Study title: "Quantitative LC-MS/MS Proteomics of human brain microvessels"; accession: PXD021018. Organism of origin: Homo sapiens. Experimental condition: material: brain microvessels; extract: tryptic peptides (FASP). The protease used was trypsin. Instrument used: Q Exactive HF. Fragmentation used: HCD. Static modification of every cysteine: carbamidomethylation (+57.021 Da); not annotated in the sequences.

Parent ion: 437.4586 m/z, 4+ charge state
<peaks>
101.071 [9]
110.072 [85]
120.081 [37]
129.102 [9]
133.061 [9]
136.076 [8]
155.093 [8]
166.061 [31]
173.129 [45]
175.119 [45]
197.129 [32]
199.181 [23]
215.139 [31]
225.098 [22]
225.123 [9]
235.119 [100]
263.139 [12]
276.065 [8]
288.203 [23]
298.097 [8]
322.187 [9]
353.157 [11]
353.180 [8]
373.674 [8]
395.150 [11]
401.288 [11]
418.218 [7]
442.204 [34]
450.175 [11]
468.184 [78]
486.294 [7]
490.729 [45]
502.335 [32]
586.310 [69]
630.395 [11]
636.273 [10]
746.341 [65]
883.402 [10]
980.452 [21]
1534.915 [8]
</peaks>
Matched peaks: 175.119: y1 +R; 418.218: y3 +GW; 586.310: y5 +PA; 746.341: y6 +C; 373.674: y6(2+); 883.402: y7 +H; 442.204: y7(2+); 980.452: y8 +P; 490.729: y8(2+); 225.098: b2 +HS; 353.157: b3 +Q; 468.184: b4 +D; 450.175: b4-18; 636.273: b6-18; 235.119: int(PH); 298.097: int(HC); 395.150: int(PHC); 101.071: Q immonium; 110.072: H immonium
Potential peptides:
1) HSQDVSIPHCPAGWR: 99%
Elemental formula: C75H111N25O22S
Calculated mass: 1745.8056 Da
Share of listed intensity explained: 63%
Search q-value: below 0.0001
Termini: one end was not made by the enzyme